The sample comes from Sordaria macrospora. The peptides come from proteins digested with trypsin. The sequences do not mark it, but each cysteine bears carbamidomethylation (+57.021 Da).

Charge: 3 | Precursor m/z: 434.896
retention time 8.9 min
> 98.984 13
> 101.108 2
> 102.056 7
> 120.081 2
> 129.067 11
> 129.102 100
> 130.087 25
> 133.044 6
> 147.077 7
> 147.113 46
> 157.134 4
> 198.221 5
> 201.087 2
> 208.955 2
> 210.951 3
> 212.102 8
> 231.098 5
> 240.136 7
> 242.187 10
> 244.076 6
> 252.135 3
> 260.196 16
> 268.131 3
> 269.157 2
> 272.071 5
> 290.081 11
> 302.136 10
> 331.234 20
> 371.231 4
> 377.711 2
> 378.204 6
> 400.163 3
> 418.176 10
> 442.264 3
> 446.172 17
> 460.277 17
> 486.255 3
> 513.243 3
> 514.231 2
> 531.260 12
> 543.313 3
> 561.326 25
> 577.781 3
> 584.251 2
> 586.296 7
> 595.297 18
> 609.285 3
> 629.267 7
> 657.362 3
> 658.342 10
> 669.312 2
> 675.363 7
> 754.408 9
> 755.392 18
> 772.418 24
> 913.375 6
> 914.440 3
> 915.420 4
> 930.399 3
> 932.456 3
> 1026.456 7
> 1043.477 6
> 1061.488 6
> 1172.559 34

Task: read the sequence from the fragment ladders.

From precursor m/z 434.896 and charge 3+, the neutral mass comes to 1301.666 Da.

For the y series, read from the C-terminus and start from water plus a proton (19.018):
y1 147.113: +128.095 = K
y2 260.196: +113.083 = L/I
y3 331.234: +71.038 = A
y4 460.277: +129.043 = E
y5 561.326: +101.049 = T
y6 675.363: +114.037 = N
y7 772.418: +97.055 = P
y8 932.456: +160.038 = C(+57.02)
y9 1061.488: +129.032 = E
End of the y ladder to MH+: 241.19 = maybe K + L/I; order not shown

b ions, from the N-terminus, starting at a proton (1.007):
b2 242.187: +241.180 = maybe K + L/I; order not shown
b3 371.231: +129.044 = E
b4 531.260: +160.029 = C(+57.02)
b 1043.477: +512.217 = residues left unassigned
What is left from the last b ion to MH+ less water: 241.19 = maybe K + L/I; order not shown

What the steps support is [gap 241.180]ECPNTEALK; they leave the rest open. L is written for L/I.

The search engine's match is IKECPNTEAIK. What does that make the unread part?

241.180 = IK (calculated 241.179)
Total: 1301.665 Da calculated, 1301.666 Da from the precursor.

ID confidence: 99%
Fragment assignments: 129.102: y(1)-H2O | 147.113: y(1) | 1172.559: y(10)-NH3 | 130.087: y(1)-NH3 | 561.326: y(5) | 772.418: y(7) | 331.234: y(3) | 755.392: y(7)-NH3 | 595.297: y(10)++ | 460.277: y(4) | 260.196: y(2) | 531.260: b(4) | 290.081: int EC | 418.176: int KEC | 242.187: b(2) | 302.136: int TEA | 658.342: y(6)-NH3 | 754.408: y(7)-H2O | 212.102: int PN | 102.056: immonium E | 1026.456: b(9)-NH3 | 586.296: y(10)-H2O++ | 675.363: y(6) | 378.204: y(7)-NH3++ | 133.044: immonium C(cam) | 1043.477: b(9) | 1061.488: y(9) | 272.071: int EC-H2O | 231.098: int TE | 371.231: b(3) | 915.420: y(8)-NH3 | 442.264: y(4)-H2O | 914.440: y(8)-H2O | 543.313: y(5)-H2O | 657.362: y(6)-H2O | 932.456: y(8) | 513.243: b(4)-H2O | 400.163: int KEC-H2O | 201.087: int EA | 514.231: b(4)-NH3 | 101.108: immonium K | 377.711: y(7)-H2O++